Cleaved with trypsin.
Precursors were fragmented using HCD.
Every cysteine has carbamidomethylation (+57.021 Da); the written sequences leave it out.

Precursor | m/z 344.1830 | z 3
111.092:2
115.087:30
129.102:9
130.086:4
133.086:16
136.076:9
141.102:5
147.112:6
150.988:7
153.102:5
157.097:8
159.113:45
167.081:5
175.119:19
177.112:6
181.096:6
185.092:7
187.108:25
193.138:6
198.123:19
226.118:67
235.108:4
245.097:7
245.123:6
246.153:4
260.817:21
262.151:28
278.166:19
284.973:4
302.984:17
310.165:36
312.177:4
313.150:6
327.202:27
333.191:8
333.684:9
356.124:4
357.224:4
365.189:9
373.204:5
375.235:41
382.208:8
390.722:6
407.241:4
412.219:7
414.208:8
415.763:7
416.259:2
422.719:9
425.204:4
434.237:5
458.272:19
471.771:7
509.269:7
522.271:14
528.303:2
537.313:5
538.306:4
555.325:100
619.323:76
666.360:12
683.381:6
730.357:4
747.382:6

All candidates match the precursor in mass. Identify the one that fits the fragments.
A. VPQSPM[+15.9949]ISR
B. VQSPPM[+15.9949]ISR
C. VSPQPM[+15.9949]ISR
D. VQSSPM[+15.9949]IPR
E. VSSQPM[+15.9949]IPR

C: VSPQPM[+15.9949]ISR. Series b and y, matched ions: 8 for A, 8 for B, 11 for C, 1 for D and 3 for E.

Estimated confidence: near certain
Fragment annotation:
- 555.325: y5-CH4SO+
- 619.323: y5+
- 159.113: a2+
- 375.235: y3+
- 310.165: y5++
- 262.151: y2+
- 187.108: b2+
- 278.166: y5-CH4SO++
- 175.119: y1+
- 458.272: y4-CH4SO+
- 522.271: y4+
- 422.719: y7++
- 365.189: y6-H2O++
- 414.208: y7-NH3++
- 412.219: b4+
- 509.269: b5+
- 390.722: y7-CH4SO++
- 313.150: internal SPQ
- 683.381: y6-CH4SO+
- 245.123: y2-NH3+
- 747.382: y6+
- 730.357: y6-NH3+
- 357.224: y3-H2O+